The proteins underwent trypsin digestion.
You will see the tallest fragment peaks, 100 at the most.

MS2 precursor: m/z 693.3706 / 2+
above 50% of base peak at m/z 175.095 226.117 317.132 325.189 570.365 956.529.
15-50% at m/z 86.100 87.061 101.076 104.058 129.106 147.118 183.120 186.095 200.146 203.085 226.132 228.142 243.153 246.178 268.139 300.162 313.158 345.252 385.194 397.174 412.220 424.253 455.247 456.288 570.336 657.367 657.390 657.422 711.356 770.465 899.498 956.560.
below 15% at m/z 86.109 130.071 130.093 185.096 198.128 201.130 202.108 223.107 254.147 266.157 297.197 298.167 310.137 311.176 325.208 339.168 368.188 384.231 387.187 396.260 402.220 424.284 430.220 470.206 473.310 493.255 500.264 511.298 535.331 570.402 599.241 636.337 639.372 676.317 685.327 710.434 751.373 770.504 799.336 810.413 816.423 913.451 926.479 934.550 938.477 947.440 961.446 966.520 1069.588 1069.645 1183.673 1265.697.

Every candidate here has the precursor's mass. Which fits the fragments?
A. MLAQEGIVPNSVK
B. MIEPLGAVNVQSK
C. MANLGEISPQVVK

It is C, MANLGEISPQVVK.

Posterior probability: 0.99
Annotated peaks: 147.118: y1, 246.178: y2, 345.252: y3, 473.310: y4, 570.365: y5, 657.390: y6, 770.465: y7, 899.498: y8, 956.529: y9, 1069.645: y10, 535.331: y10^2, 1183.673: y11, 203.085: b2, 317.132: b3, 430.220: b4, 816.423: b8, 913.451: b9, 129.106: y1-18, 456.288: y4-17, 639.372: y6-18, 412.220: b4-18, 470.206: b5-17, 599.241: b6-17, 711.356: b7-18, 799.336: b8-17, 175.095: a2, 402.220: a4, 300.162: int LGE, 313.158: int SPQ, 325.189: int PQV, 387.187: int GEIS, 424.253: int PQVV, 86.100: immonium L/I